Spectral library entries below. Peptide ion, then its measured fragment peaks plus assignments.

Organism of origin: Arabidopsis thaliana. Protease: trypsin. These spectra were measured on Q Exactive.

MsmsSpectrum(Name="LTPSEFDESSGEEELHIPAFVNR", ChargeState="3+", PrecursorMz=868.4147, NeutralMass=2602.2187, ms2=[(535.2983, 2.9, "y4"), (576.2365, 5.4), (621.4021, 3.8), (703.3907, 100.0, "y6"), (755.8898, 5.8, "y13^2"), (758.4183, 5.6), (773.3159, 5.3), (787.3160, 12.5), (791.3707, 3.8), (797.0393, 34.7, "y21^3"), (799.4032, 4.3, "y14^2"), (816.4810, 19.0, "y7"), (829.8814, 2.6), (842.9095, 17.8, "y15^2"), (874.4247, 3.1), (898.4291, 2.9, "y16-H2O^2"), (907.4419, 11.2, "y16^2"), (911.4514, 5.9), (920.4613, 7.8), (932.4771, 9.1), (947.4755, 23.1), (953.5416, 18.8, "y8"), (959.4851, 3.4), (964.9550, 25.7, "y17^2"), (1009.0360, 10.2), (1016.5090, 4.6), (1038.4908, 27.8, "y18^2"), (1045.5627, 9.5), (1066.5995, 7.6), (1103.0146, 17.0, "y19^2"), (1146.5258, 28.8, "y20^2"), (1195.0518, 29.7, "y21^2"), (1226.5197, 5.6), (1323.4906, 7.0), (1436.5793, 16.4)])
P(correct): 99%